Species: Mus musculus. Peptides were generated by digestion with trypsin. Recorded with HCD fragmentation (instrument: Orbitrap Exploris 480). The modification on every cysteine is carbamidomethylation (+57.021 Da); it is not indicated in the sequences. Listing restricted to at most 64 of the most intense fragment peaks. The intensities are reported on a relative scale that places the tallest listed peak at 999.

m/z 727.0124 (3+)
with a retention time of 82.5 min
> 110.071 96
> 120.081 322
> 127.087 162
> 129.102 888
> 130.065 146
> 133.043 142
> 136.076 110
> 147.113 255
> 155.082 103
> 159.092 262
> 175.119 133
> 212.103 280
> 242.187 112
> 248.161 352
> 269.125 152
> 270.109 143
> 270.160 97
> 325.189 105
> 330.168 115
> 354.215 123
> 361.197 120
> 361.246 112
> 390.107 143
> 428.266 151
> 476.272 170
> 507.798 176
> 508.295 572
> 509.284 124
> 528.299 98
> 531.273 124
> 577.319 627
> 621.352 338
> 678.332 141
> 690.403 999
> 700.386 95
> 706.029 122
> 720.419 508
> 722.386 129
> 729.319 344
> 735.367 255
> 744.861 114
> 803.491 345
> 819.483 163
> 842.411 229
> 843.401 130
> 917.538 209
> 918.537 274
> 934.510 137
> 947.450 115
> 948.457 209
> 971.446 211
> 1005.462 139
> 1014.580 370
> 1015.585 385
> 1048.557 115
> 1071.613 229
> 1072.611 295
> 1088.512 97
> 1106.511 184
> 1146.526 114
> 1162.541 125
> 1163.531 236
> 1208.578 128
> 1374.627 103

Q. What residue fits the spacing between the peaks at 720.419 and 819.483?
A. Subtraction gives 99.064, which matches the residue mass of valine (V) (99.068).

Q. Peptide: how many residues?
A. Its length is 17 residues.

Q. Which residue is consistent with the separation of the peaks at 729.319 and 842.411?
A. Peak-to-peak difference 113.092; matches leucine or isoleucine (L/I), residue mass 113.084.

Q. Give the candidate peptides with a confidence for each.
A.
1. HFIDSELECNDVVLFWR (prob. 0.99)

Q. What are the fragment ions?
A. y1 (175.119), y2 (361.197), y4 (621.352), y5 (720.419), y6 (819.483), y7 (934.510), y8 (1048.557), y9 (1208.578), b6 (729.319), b7 (842.411), b8 (971.446), internal-SEL (330.168), internal-CND (390.107), immonium H (110.071), immonium F (120.081), immonium C(cam) (133.043), immonium W (159.092)

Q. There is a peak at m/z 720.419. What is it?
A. That's y5 at m/z 720.419, in other words the last 5 residues (VLFWR), charge 1+.

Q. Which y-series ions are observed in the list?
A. y1, y2, y4, y5, y6, y7, y8 and y9.

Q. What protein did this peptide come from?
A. Dynamin-like GTPase OPA1, mitochondrial (Opa1, P58281), residues 866 to 882; the same sequence is also encoded elsewhere (other genes: 1).